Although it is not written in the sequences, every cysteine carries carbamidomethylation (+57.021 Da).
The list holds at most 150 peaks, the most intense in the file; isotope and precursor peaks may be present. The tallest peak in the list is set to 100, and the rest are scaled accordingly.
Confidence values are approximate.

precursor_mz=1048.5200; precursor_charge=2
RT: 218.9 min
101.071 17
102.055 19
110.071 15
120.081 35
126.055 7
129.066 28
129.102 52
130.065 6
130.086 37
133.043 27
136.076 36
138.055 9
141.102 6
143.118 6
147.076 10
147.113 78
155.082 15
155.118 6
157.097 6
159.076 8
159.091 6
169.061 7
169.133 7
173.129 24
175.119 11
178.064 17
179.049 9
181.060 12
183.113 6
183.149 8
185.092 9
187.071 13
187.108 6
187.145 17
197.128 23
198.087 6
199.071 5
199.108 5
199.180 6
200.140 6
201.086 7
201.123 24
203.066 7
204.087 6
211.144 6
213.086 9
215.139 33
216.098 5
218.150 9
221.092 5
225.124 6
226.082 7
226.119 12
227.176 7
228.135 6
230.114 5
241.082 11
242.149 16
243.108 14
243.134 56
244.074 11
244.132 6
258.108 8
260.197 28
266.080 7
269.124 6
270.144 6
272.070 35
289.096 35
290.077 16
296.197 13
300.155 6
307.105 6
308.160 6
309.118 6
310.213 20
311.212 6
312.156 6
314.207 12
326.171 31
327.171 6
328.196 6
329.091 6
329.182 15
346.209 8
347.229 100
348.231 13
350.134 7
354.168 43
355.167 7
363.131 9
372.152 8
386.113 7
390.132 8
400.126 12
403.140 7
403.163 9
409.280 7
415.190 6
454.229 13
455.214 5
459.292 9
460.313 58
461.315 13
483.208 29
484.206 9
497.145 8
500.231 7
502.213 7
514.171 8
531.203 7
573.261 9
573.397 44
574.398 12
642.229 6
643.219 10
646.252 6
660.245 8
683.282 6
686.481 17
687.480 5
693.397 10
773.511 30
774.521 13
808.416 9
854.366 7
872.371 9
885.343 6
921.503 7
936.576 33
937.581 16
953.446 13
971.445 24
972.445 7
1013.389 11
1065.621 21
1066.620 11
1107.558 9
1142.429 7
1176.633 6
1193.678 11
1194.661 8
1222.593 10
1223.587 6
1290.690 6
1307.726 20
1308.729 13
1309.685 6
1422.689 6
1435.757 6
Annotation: [(101.071, "a_1"), (102.055, "Imm-E"), (129.102, "y_1-H2O"), (130.086, "y_1-NH3"), (133.043, "Imm-C(cam)"), (136.076, "Imm-Y"), (147.113, "y_1"), (230.114, "a_2"), (241.082, "b_2-NH3"), (258.108, "b_2"), (260.197, "y_2"), (296.197, "SLL-H2O internal"), (314.207, "SLL internal"), (347.229, "y_3"), (348.231, "y_3 isotope"), (354.168, "b_3-NH3"), (372.152, "NQE internal"), (403.140, "CQN internal"), (403.163, "IEC internal"), (460.313, "y_4"), (461.315, "y_4 isotope"), (483.208, "b_4-NH3"), (500.231, "b_4"), (573.397, "y_5"), (574.398, "y_5 isotope"), (686.481, "y_6"), (687.480, "y_6 isotope"), (773.511, "y_7"), (774.521, "y_7 isotope"), (885.343, "b_7-NH3"), (936.576, "y_8"), (937.581, "y_8 isotope"), (1065.621, "y_9"), (1066.620, "y_9 isotope"), (1193.678, "y_10"), (1290.690, "y_11-NH3"), (1307.726, "y_11"), (1308.729, "y_11 isotope")]
Peptide matches:
- QEIECQNQEYSLLLSIK via the M+1 peak (confidence 85%)
Molecular formula: C90H147N23O32S
Monoisotopic mass: 2094.0303 Da
Matched intensity: 43%
Backbone bonds with an ion: 13 of 16
Protein match: Keratin, type I cytoskeletal 9 (KRT9, P35527)
Protein positions: 428-444
Precursor neutral mass: 2095.025 Da (M+1 peak)
Order taken from the database: Q1-E2, I3-E4, C5-Q6

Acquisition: The origin of the sample is Homo sapiens. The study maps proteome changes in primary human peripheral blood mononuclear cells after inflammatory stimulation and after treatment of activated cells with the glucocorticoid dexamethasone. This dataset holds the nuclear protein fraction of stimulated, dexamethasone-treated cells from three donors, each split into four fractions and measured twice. Conditions of this sample: material: peripheral blood mononuclear cells; treatment: inflammatory stimulation plus dexamethasone; extract: nuclear proteins; method: Q Exactive LC-MS/MS. Digestion protease: trypsin. The data were collected using HCD fragmentation.